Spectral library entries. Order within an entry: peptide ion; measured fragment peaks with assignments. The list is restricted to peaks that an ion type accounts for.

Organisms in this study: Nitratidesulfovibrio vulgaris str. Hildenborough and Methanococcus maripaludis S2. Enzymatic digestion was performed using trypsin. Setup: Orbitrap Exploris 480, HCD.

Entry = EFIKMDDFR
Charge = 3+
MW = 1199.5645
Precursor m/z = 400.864
102.0551:8 a1
104.0530:20 imm M
120.0809:45 imm F
158.0920:3 y1-NH3
175.1194:20 y1
242.1862:7 internal IK
249.1231:10 a2
259.1088:4 b2-H2O
305.1614:5 y2-NH3
322.1877:100 y2
375.1696:8 internal KMD
397.1853:2 y6-H2O 2+
397.6791:23 y6-NH3 2+
406.1923:54 y6 2+
437.2155:21 y3
453.7260:3 y7-H2O 2+
462.7370:12 y7 2+
490.1993:14 internal KMDD
552.2419:37 y4
665.2704:6 y5-H2O
683.2829:87 y5
811.3740:13 y6
Reliability: very strong, 99%

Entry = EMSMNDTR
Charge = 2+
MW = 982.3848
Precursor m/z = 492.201
102.0551:6 a1
104.0531:14 imm M
158.0926:4 y1-NH3
175.1195:13 y1
191.0853:14 internal MS-CO
219.0805:6 internal MS
233.0962:31 a2
243.0804:8 b2-H2O
259.1421:2 y2-NH3
261.0915:5 b2
276.1673:61 y2
318.6438:2 y5 2+
330.1125:17 b3-H2O
391.1945:14 y3
488.2115:12 y4-NH3
505.2377:59 y4
619.2545:3 y5-NH3
636.2780:26 y5
705.2937:3 y6-H2O
706.2843:7 y6-NH3
723.3102:100 y6
854.3500:6 y7
Reliability: very strong, 99%

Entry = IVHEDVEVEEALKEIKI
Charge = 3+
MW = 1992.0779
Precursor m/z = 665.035
102.0553:64 imm E
110.0714:51 imm H
132.1024:18 y1
185.1653:46 a2
213.1607:21 b2
242.1874:20 y2-H2O
260.1971:34 y2
350.2204:30 b3
371.2308:17 internal LKE
594.3140:100 y15 3+
627.3400:25 y16 3+
630.4218:24 y5
693.3572:24 b6
743.4981:17 y6
810.9092:35 b14 2+
813.4318:22 y14-H2O 2+
822.4092:82 b7
890.9734:48 y15 2+
921.4661:31 b8
940.5060:16 y16 2+
943.5850:18 y8
1050.5233:17 b9
1072.6250:18 y9
1250.5964:19 b11
Reliability: very strong, 99%

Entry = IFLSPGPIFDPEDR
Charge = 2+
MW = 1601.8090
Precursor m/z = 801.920
120.0813:27 imm F
175.1195:19 y1
233.1657:37 a2
261.1612:62 b2
374.2452:15 b3
461.2792:8 b4
494.7438:17 y8 2+
516.2437:69 y4
571.7800:60 y10 2+
615.2918:19 y11 2+
631.2675:9 y5
778.3408:24 y6
988.4810:17 y8
1045.5010:26 y9
1142.5530:100 y10
1229.5870:30 y11
Reliability: very strong, 99%

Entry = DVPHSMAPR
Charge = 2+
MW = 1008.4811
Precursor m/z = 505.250
104.0533:5 imm M
110.0718:5 imm H
141.1029:1 internal AP-CO
169.0988:2 internal AP
175.1201:2 y1
187.1084:30 a2
207.1250:6 internal PH-CO
215.1036:5 b2
225.0993:1 internal HS
235.1200:31 internal PH
255.1461:3 y2-NH3
272.1739:2 y2
322.1533:2 internal PHS
340.6706:9 y6-H2O 2+
343.2086:3 y3
349.6751:40 y6 2+
389.1963:29 y7-H2O 2+
398.2019:100 y7 2+
447.7339:3 y8 2+
449.2160:1 b4
474.2510:9 y4
496.2452:2 p-H2O 2+
524.2344:2 internal PHSMA
536.2512:1 b5
543.2740:5 y5-H2O
561.2837:63 y5
698.3439:22 y6
795.3967:40 y7
Reliability: very strong, 99%